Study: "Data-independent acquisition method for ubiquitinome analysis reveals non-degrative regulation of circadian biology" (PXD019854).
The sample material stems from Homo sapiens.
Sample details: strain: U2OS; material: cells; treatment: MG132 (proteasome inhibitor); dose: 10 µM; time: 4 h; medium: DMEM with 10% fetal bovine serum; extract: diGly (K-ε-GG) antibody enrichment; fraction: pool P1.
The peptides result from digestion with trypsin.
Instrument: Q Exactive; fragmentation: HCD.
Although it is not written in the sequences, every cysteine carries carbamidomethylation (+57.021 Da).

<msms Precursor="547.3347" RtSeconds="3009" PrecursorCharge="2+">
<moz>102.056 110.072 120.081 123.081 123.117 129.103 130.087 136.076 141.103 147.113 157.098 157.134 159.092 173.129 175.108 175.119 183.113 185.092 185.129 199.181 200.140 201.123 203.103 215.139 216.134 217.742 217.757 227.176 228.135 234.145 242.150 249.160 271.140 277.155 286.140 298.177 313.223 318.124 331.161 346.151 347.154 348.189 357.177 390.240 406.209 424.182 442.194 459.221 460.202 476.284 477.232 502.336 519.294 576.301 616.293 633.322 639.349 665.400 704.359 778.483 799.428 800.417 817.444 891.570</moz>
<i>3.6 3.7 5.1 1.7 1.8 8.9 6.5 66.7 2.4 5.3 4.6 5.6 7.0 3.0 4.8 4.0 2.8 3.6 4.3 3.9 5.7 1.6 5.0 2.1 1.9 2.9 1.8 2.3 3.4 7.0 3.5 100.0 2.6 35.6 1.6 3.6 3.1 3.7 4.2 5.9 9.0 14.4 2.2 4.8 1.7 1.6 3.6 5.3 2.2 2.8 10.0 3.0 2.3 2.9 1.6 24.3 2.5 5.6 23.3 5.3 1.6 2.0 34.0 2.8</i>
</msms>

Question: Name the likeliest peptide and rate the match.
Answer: TTILYK(gg)LK, 0.85 / TTLLYK(gg)LK, 0.10

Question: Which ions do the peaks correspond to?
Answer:
ion	m/z
y1-H2O	129.103
y1-NH3	130.087
immonium Y	136.076
y1	147.113
a2	175.108
b2-H2O	185.092
b2	203.103
b3-H2O	298.177
internal ILY	390.240
y3	502.336
internal LYK(gg)	519.294
y4	665.400
y5	778.483
b6-NH3	817.444
y6	891.570

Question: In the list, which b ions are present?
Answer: b2.